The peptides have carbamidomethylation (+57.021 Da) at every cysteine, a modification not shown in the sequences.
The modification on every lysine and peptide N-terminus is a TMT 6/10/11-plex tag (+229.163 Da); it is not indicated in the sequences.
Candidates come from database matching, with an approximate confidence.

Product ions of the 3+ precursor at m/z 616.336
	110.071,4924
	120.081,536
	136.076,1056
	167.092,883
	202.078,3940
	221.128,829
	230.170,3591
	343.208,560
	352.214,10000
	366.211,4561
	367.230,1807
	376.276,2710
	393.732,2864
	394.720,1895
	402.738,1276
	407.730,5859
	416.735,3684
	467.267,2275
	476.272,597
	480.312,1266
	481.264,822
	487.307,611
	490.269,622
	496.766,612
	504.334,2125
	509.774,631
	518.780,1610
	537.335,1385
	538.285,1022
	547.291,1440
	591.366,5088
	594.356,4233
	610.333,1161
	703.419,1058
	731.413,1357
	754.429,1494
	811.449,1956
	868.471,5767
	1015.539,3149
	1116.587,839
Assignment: HLGGHTFGGYSQK (0.99)
Cleavages seen: 12 of 12 | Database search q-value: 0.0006 | Observed mass: 1845.986 Da | Order not shown by the fragments: none
Peak labels: b6-H2O++ (407.730); y6 (868.471); y3 (591.366); imm(H) (110.071); b5++ (366.211); b4 (594.356); b6++ (416.735); whole tag (230.170); y7 (1015.539); y1 (376.276); y2 (504.334); y5 (811.449); b1 (367.230); b8++ (518.780); y4 (754.429); b9++ (547.291); b3 (537.335); b5 (731.413); b2 (480.312); parent-H2O+++ (610.333); a5 (703.419); imm(Y) (136.076); b9-H2O++ (538.285); y8 (1116.587); b7-H2O++ (481.264); b8-H2O++ (509.774); b7++ (490.269); y2-NH3 (487.307); imm(F) (120.081)

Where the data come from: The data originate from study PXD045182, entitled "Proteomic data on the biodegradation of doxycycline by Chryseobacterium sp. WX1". The specimen is from Chryseobacterium sp. P567. The sample: strain: WX1; material: cells; time: 24 h; medium: doxycycline degradation medium. The protease used was trypsin. How were the spectra acquired? On Orbitrap Exploris 480, using HCD.